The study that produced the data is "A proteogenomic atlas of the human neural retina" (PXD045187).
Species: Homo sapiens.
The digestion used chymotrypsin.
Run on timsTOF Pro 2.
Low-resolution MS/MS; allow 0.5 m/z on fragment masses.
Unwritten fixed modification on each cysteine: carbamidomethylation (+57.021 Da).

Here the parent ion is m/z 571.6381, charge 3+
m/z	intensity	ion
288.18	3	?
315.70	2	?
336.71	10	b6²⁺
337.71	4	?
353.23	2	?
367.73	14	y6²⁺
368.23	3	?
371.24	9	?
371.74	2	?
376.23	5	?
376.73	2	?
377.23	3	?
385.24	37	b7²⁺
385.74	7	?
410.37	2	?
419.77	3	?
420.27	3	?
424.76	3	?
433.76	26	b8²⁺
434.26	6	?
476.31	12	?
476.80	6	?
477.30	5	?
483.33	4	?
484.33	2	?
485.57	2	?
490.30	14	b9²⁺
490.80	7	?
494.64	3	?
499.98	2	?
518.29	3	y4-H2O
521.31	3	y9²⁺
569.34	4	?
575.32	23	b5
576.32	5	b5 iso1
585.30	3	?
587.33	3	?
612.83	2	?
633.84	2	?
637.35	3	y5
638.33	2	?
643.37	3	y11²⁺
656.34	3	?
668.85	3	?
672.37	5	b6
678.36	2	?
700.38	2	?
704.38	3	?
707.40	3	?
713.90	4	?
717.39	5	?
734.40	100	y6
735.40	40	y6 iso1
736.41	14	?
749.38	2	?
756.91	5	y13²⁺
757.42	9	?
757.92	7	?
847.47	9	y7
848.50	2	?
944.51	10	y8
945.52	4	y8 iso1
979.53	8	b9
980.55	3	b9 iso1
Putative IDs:
#1 SLARM[Oxidation]PPPLPTRVDF 90%
Mods: oxidation on M5
Calculated mass: 1711.9080 Da
Precursor mass error: -9.0 ppm
Matched intensity: 64%
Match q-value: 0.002
Source protein: Glial fibrillary acidic protein (GFAP, P14136)
Measured neutral mass: 1711.892 Da